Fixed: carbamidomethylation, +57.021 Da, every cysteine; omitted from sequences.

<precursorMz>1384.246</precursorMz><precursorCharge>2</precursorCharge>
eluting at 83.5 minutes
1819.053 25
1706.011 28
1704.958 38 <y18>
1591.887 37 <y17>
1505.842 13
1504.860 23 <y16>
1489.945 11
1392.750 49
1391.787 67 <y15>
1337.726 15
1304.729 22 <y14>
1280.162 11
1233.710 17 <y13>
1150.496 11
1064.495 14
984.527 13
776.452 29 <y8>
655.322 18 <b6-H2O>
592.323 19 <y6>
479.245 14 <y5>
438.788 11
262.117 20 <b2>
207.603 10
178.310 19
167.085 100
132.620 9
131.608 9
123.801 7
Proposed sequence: NFNPTVNYILSISASSGLIALLSTGSK
Conf.: highly likely
Mods: none; Elemental formula: C124H203N31O40; Intensity explained: 46%; Bond coverage: 10 of 26; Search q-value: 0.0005; From protein: Translocon-associated protein subunit gamma (SSR3, Q9UNL2); Organism: Homo sapiens; Precursor neutral mass: 2766.477 Da; Residues the ladder does not order: N1-F2, N3-I9, S15-I19, A20-L21, S23-K27

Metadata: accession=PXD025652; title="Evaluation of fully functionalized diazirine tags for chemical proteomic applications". The analysed material came from Homo sapiens. Photo-affinity labeling with fully functionalized diazirine tags was used to compare the proteins captured by different tags and probes in human cells. Labeled proteins were enriched on streptavidin and quantified by TMT 10-plex proteomics. Proteolysis was carried out with trypsin. Mass spectrometer Orbitrap Fusion Lumos, fragmentation HCD.